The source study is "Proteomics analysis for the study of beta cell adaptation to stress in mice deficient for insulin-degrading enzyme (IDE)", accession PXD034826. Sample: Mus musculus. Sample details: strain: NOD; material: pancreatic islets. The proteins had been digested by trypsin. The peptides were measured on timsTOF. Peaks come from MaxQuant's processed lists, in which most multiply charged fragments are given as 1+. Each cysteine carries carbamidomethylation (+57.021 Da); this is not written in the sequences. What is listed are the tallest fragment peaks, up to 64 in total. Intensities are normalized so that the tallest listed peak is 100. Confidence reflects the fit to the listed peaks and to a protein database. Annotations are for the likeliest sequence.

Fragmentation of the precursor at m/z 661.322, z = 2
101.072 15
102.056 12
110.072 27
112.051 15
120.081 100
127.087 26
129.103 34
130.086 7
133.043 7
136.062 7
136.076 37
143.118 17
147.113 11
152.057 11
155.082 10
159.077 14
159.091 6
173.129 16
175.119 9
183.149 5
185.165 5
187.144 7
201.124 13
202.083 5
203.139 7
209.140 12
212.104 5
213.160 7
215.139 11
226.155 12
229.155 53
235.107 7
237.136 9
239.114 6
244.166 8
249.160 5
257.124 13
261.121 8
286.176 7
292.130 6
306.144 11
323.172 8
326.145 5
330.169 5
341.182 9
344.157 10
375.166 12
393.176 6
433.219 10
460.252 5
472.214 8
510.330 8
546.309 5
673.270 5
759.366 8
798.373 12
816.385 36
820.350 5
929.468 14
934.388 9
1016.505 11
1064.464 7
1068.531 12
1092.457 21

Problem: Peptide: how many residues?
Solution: 13 residues long.

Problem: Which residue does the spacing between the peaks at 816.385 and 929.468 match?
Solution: Peak-to-peak difference 113.083; matches leucine or isoleucine (L/I), residue mass 113.084.

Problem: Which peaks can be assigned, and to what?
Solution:
- 257.124: y_2
- 344.157: y_3
- 472.214: y_4
- 759.366: y_7
- 816.385: y_8
- 929.468: y_9
- 1016.505: y_10
- 159.077: b_2
- 306.144: b_3
- 393.176: b_4
- 102.056: y_1-H2O
- 239.114: y_2-H2O
- 326.145: y_3-H2O
- 798.373: y_8-H2O
- 375.166: b_4-H2O
- 292.130: int GFS
- 101.072: immonium Q
- 110.072: immonium H
- 120.081: immonium F

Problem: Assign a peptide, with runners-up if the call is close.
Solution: TGFSLGSTVQSHT (0.99)